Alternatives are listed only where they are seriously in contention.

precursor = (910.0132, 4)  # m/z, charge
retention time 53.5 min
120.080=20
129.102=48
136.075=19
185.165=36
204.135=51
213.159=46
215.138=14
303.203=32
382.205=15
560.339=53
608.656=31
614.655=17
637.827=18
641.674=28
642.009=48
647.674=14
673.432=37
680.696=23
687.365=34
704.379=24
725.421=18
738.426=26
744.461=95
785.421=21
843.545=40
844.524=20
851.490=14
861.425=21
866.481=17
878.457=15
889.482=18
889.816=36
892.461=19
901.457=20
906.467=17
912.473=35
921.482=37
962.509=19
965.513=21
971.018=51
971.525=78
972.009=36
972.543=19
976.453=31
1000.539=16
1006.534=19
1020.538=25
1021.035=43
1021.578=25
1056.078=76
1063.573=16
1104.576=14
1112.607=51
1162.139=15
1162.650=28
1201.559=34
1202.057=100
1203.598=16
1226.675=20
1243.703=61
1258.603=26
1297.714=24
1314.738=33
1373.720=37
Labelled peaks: 120.080 -> immonium F, 129.102 -> y1-H2O, 185.165 -> int. LV-CO, 204.135 -> y2, 213.159 -> int. LV, 215.138 -> a2, 303.203 -> y3, 560.339 -> y6, 614.655 -> b16^3, 637.827 -> b10^2, 647.674 -> b17^3, 673.432 -> y7, 680.696 -> b18^3, 687.365 -> b11^2, 704.379 -> b19^3, 744.461 -> y8, 785.421 -> b13^2, 861.425 -> b6, 889.482 -> b25^3, 889.816 -> b25^3 iso1, 912.473 -> b16-H2O^2, 921.482 -> b16^2, 962.509 -> b17-NH3^2, 971.018 -> b17^2, 971.525 -> b17^2 iso1, 976.453 -> b7, 1020.538 -> b18^2, 1021.035 -> b18^2 iso1, 1056.078 -> b19^2, 1112.607 -> b20^2, 1162.139 -> b21^2, 1162.650 -> b21^2 iso1, 1203.598 -> b9, 1226.675 -> y13-NH3, 1243.703 -> y13, 1297.714 -> y14-NH3, 1314.738 -> y14, 1373.720 -> b11
Top hit: EIFREWDKVAVPVGQSVVALVAGNTQVALGTVVGK
P(correct): 99%
Calculated mass: 3636.0039 Da
Error: +5.4 ppm
Cleavages seen: 19 of 34
Source protein: PDZ/DHR/GLGF domain protein (Amuc_0175, B2ULX5)
Location: 44-78
Neutral mass: 3636.024 Da

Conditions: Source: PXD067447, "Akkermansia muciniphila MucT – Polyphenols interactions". The sample is from Akkermansia muciniphila ATCC BAA-835. Conditions of this sample: strain: MucT (ATCC BAA-835); material: cells; medium: basal medium; treatment: vehicle control; time: 12 h. Protease for the digest: trypsin. Measured on Orbitrap Exploris 480 (HCD).